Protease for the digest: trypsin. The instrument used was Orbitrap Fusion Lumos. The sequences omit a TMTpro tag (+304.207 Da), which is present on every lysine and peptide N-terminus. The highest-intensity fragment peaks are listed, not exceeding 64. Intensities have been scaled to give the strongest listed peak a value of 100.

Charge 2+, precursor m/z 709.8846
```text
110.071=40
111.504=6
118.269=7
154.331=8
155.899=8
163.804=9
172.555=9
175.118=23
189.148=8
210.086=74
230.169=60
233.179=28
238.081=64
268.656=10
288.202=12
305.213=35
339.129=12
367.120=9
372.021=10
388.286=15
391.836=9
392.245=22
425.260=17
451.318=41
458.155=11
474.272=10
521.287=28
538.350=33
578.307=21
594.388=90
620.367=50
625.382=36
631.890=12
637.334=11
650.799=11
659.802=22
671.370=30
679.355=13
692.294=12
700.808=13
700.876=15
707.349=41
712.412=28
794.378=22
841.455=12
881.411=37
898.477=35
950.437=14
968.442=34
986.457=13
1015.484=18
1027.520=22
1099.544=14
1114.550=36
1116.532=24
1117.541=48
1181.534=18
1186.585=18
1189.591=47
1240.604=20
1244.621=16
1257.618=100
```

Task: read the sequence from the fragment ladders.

Taking the precursor at m/z 709.8846 with its charge of 2+, we get a neutral mass of 1417.755 Da.

y fragments, read from the C-terminus, starting with one water and one proton (19.018):
y1 451.318: +432.300 = K(+304.21)
y2 538.350: +87.032 = S
y3 625.382: +87.032 = S
y4 712.412: +87.030 = S
y5 841.455: +129.043 = E
y6 898.477: +57.022 = G
y7 1027.520: +129.043 = E
Remainder from the last y ion to MH+: 391.24 = S with the terminal +304.21

b ladder (N-terminus first), start = proton (1.007):
b1 392.245: +391.238 = S with the terminal +304.21
b2 521.287: +129.042 = E
b3 578.307: +57.020 = G
b4 707.349: +129.042 = E
b5 794.378: +87.029 = S
b6 881.411: +87.033 = S
b7 968.442: +87.031 = S
MH+ less water exceeds the last b ion by 432.31, corresponding to K(+304.21)

Peptide: SEGESSSK | calculated mass: 1417.755 Da.

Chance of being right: 99%
Fragment assignments: 451.318 y1; 707.349 b4; 881.411 b6; 625.382 y3; 898.477 y6; 305.213 whole tag; 968.442 b7; 538.350 y2; 712.412 y4; 521.287 b2; 794.378 b5; 1027.520 y7; 392.245 b1; 578.307 b3; 700.876 precursor-H2O 2+; 950.437 b7-H2O; 679.355 a4; 841.455 y5